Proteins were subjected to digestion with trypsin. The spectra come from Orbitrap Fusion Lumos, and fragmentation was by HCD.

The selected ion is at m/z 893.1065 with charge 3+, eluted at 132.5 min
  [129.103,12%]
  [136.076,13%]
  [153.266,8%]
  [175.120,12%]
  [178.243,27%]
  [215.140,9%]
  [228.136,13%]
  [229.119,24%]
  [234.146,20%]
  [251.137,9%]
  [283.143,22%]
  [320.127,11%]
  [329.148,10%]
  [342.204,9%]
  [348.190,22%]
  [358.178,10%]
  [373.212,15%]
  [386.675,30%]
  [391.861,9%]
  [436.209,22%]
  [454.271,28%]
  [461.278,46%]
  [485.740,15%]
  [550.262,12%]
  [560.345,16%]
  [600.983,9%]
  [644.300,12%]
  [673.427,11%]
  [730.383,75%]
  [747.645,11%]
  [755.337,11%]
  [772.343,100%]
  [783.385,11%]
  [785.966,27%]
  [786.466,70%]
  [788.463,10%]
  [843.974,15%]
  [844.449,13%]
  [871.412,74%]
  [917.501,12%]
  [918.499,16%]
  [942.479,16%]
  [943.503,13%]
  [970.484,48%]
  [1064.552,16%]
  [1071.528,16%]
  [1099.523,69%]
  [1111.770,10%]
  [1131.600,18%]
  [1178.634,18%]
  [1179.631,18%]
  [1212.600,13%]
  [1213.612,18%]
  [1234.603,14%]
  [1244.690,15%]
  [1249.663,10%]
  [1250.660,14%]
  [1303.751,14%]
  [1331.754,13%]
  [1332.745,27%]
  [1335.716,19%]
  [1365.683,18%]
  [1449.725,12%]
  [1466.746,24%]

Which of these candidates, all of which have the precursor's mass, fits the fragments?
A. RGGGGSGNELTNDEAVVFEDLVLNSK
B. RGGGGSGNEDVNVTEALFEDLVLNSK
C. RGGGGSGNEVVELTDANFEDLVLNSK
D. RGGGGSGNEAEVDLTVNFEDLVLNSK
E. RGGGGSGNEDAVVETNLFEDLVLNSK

C, which is RGGGGSGNEVVELTDANFEDLVLNSK.

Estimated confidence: high, 99%
Interpreted peaks:
- y1-H2O, 129.103
- internal-LT, 215.140
- internal-LN, 228.136
- internal-EV, 229.119
- y2, 234.146
- internal-VEL, 342.204
- y3, 348.190
- b9 2+, 386.675
- b10 2+, 436.209
- y4, 461.278
- b11 2+, 485.740
- b12 2+, 550.262
- y5, 560.345
- y6, 673.427
- b9, 772.343
- y7, 788.463
- b10, 871.412
- y8, 917.501
- a11, 942.479
- b11, 970.484
- y9, 1064.552
- a12, 1071.528
- b12, 1099.523
- y10, 1178.634
- y10 isotope, 1179.631
- b13, 1212.600
- b24-H2O 2+, 1213.612
- y11, 1249.663
- y11 isotope, 1250.660